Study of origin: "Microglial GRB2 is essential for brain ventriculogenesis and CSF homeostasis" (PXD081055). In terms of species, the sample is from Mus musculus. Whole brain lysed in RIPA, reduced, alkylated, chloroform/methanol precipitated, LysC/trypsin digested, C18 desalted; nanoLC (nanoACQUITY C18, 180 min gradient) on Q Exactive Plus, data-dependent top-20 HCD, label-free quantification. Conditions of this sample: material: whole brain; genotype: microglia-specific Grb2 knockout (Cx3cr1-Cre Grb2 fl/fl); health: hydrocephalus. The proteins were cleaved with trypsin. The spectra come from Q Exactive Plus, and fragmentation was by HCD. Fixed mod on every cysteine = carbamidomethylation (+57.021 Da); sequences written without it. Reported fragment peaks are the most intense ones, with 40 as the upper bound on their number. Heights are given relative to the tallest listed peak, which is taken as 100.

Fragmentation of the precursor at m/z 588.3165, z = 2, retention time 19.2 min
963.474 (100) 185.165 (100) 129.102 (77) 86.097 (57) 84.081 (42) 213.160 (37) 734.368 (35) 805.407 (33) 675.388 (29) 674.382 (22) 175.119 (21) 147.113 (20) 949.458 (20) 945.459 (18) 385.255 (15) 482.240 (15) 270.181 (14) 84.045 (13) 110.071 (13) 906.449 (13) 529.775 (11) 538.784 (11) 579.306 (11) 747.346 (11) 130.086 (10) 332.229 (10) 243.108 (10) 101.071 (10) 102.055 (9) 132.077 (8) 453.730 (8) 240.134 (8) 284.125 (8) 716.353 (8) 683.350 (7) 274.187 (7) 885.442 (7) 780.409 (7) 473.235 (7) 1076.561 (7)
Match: VLGTAGSEEGKK (firm, 99%)
Calculated monoisotopic mass: 1174.6194 Da
Bond coverage: 7 of 11
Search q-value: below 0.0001
Taxon: Mus musculus
Measured neutral mass: 1174.618 Da
Peak annotations:
| m/z | ion |
|---|---|
| 84.05 | E-H2O immonium |
| 84.08 | K-NH3 immonium |
| 86.10 | L/I immonium |
| 102.06 | E immonium |
| 129.10 | y1-H2O |
| 130.09 | y1-NH3 |
| 147.11 | y1 |
| 185.17 | a2 |
| 213.16 | b2 |
| 270.18 | b3 |
| 332.23 | y3 |
| 453.73 | y9++ |
| 473.24 | y10-H2O++ |
| 482.24 | y10++ |
| 529.78 | y11-H2O++ |
| 538.78 | y11++ |
| 579.31 | precursor-H2O++ |
| 716.35 | y7-H2O |
| 734.37 | y7 |
| 805.41 | y8 |
| 906.45 | y9 |
| 945.46 | y10-H2O |
| 963.47 | y10 |
| 1076.56 | y11 |